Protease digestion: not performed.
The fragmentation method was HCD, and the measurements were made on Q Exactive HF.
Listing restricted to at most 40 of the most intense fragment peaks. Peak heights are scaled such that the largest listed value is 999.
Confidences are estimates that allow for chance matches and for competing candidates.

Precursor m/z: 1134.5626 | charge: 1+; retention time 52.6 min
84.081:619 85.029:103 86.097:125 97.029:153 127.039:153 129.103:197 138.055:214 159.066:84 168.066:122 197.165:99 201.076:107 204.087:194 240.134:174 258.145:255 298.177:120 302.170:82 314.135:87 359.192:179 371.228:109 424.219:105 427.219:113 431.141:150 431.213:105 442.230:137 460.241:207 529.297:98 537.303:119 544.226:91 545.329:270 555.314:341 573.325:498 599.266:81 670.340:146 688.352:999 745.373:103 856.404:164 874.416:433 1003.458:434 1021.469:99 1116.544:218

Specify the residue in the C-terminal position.
Leucine or isoleucine, written L/I.

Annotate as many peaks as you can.
- b2, 258.145
- b3, 359.192
- b4, 460.241
- b5, 573.325
- b6, 688.352
- b7, 745.373
- b8, 874.416
- b9, 1003.458
- y5-H2O, 544.226
- b5-H2O, 555.314
- b6-H2O, 670.340
- b8-H2O, 856.404
- a5, 545.329
- prec-H2O, 1116.544
- internal-DGEE, 431.141
- internal-TTID, 431.213
- immonium K-NH3, 84.081
- immonium L/I, 86.097

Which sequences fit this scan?
KETTIDGEEL (secure)

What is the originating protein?
Kinesin-like protein KIF11 (KIF11, P52732), residues 246 to 255.

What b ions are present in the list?
b2, b3, b4, b5, b6, b7, b8 and b9.

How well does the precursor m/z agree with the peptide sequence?
Theoretical m/z = 1134.5525, thus error = +8.9 ppm.